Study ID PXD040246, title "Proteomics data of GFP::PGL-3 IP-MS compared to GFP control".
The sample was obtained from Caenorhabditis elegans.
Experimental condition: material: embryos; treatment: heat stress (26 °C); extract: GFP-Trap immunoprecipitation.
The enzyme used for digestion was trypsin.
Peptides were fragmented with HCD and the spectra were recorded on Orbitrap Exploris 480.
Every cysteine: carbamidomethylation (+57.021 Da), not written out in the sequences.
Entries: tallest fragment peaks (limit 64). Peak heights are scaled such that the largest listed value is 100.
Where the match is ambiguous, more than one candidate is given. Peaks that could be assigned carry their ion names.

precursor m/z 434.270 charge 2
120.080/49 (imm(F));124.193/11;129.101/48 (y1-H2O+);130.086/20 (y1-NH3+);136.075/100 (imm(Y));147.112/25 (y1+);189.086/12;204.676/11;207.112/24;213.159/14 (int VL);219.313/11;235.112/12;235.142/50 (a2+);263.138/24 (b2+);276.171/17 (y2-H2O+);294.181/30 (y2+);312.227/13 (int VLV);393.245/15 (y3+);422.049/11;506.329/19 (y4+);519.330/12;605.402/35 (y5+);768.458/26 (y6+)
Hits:
#1 VYVLVFK [high, 99%]
Modified residues: none
Theoretical neutral mass: 866.5266 Da
Intensity explained: 83%
Protein: Mic1 domain-containing protein (CELE_Y50D4A.4, Q95Y58)
Location: 220-226
Residues the ladder does not order: none